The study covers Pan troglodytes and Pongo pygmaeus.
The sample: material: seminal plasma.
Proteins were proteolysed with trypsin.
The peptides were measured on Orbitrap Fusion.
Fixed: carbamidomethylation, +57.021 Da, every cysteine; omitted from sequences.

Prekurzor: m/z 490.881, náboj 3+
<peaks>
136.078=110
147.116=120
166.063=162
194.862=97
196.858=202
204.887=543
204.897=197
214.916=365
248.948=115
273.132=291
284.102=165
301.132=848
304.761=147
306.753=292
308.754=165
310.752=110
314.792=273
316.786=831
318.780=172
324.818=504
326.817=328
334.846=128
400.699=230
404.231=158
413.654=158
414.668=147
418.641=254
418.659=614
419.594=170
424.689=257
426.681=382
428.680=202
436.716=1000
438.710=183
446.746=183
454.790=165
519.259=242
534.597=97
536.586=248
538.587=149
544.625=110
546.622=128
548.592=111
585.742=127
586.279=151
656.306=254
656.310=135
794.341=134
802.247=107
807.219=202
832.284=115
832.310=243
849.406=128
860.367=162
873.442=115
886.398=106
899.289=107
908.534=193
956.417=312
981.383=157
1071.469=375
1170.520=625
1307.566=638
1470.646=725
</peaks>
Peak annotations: 404.23 is y3, 519.26 is y4, 656.31 is y5, 956.42 is y8, 1071.47 is y9, 1170.52 is y10, 1307.57 is y11, 301.13 is b2, 273.13 is a2, 1470.65 is parent, 136.08 is immonium Y
Shortlist:
#1 YHVDANDHDQTR	firm, 99%
PTMs: none
Formula: C60H87N21O23
Cleavages seen: 7 of 11
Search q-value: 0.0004
Precursor neutral mass: 1469.621 Da
Residues the ladder does not order: A5-D7, Q10-R12